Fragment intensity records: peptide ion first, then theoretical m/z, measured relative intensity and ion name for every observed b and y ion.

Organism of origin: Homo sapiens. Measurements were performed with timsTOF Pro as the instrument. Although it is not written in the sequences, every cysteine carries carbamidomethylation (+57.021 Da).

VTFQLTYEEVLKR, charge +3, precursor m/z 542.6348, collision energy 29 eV
416.298  48 [y3];
476.250  20 [b4];
515.366  71 [y4];
639.856  100 [y10^2+];
644.409  66 [y5];
713.390  96 [y11^2+];
773.452  87 [y6];
936.515  57 [y7];
982.488  44 [b8];
1037.563  52 [y8];
1150.647  60 [y9]

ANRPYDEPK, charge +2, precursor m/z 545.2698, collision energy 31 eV
244.166  100 [y2];
602.305  37 [b5];
717.331  75 [b6];
748.351  34 [y6];
846.374  57 [b7]

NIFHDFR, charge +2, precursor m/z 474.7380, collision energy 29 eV
228.134  19 [b2];
322.187  50 [y2];
437.214  22 [y3];
574.273  100 [y4];
627.289  79 [b5];
721.342  69 [y5]